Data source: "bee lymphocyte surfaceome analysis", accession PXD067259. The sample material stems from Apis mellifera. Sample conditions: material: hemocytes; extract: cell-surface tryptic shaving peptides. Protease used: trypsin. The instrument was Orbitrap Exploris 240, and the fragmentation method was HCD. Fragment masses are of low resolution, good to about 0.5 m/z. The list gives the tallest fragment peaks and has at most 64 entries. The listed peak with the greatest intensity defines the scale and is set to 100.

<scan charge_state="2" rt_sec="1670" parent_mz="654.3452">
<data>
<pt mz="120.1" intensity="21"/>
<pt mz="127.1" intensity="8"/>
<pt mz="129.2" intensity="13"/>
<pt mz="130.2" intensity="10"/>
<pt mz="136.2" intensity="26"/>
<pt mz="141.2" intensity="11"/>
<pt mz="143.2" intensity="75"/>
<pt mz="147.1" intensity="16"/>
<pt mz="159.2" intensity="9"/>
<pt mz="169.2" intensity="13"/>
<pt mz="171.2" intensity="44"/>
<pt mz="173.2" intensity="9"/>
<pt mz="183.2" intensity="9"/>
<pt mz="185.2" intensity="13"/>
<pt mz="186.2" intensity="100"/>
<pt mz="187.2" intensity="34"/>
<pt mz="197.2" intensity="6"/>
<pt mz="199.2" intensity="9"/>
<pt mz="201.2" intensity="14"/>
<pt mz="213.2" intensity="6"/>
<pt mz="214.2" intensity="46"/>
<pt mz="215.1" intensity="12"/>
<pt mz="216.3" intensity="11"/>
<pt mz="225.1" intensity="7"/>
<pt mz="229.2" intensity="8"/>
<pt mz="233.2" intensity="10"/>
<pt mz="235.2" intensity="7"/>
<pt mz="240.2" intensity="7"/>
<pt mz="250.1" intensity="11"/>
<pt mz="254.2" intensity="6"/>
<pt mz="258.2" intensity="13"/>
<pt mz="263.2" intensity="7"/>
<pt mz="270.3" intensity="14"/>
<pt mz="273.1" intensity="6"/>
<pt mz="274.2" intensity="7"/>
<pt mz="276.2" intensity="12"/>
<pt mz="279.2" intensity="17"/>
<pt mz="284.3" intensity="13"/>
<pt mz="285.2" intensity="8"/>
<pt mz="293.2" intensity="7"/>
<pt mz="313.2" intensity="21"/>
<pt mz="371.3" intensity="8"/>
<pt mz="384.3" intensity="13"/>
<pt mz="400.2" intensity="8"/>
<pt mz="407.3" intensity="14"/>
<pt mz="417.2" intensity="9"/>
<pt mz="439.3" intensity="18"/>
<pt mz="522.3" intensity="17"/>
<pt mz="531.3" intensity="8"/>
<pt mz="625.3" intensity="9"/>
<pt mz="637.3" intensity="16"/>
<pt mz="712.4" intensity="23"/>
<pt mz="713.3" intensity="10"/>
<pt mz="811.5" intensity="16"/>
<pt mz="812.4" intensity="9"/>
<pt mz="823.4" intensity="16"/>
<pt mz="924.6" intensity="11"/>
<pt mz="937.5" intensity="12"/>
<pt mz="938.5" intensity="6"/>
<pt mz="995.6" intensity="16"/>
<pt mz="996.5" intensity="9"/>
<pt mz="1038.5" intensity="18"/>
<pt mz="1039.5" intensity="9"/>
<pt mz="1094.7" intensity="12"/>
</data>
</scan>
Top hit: NVVALVSGEYEK (prob. 99%)
PTMs: none
Monoisotopic mass: 1306.6769 Da
Mass error: -0.8 ppm
Intensity explained: 41%
Bonds covered: 9 of 11
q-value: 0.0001
Source protein: Integrin beta (LOC724950, A0A7M7M1H3)
Neutral mass: 1306.676 Da
Order not fixed by the main ion series: N1-V2, G8-E9
Marked peaks: 129.2 y1-H2O, 136.2 imm Y, 147.1 y1, 186.2 a2, 197.2 b2-NH3, 214.2 b2, 258.2 y2-H2O, 276.2 y2, 313.2 b3, 384.3 b4, 439.3 y3, 625.3 y5, 712.4 y6, 713.3 y6 iso1, 811.5 y7, 812.4 y7 iso1, 924.6 y8, 995.6 y9, 996.5 y9 iso1, 1094.7 y10